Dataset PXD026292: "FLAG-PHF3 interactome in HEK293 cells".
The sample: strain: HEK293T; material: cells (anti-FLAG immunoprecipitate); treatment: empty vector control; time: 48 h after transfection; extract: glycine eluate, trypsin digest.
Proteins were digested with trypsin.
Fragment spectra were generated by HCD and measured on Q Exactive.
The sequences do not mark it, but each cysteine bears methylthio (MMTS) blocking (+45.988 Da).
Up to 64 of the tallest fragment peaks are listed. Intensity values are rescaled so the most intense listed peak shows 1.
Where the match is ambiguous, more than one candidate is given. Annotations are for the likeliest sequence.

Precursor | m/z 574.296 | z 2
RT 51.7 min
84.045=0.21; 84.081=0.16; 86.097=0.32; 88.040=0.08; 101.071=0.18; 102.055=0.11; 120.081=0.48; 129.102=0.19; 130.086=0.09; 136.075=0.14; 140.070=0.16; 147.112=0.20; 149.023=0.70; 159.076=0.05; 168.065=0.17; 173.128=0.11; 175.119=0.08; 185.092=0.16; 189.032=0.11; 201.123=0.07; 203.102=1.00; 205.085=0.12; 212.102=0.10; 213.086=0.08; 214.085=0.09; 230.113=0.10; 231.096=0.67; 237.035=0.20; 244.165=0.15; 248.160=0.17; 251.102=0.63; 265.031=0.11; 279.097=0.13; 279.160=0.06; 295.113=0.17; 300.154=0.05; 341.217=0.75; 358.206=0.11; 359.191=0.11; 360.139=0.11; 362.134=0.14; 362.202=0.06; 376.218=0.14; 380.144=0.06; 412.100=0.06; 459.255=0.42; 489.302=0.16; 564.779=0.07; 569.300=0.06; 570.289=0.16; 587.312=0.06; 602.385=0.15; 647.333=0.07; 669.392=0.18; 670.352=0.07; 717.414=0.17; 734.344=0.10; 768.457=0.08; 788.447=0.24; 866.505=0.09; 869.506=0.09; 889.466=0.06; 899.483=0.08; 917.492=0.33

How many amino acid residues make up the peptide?
Its length is 10 residues.

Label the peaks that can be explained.
147.112 y1 | 248.160 y2 | 376.218 y3 | 489.302 y4 | 602.385 y5 | 717.414 y6 | 788.447 y7 | 917.492 y8 | 231.096 b2 | 360.139 b3 | 129.102 y1-H2O | 130.086 y1-NH3 | 358.206 y3-H2O | 359.191 y3-NH3 | 899.483 y8-H2O | 213.086 b2-H2O | 203.102 a2 | 300.154 internal ADL | 84.045 imm(E-H2O) | 84.081 imm(K-NH3) | 86.097 imm(L/I) | 88.040 imm(D) | 101.071 imm(Q) | 102.055 imm(E)

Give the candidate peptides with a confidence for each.
1) TEEADLLQTK	very strong

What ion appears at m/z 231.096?
For m/z 231.096, the assignment is b2: the first 2 residues (TE), charge 1+.

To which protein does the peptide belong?
Structural maintenance of chromosomes protein 2 (SMC2, O95347), residues 723 to 732.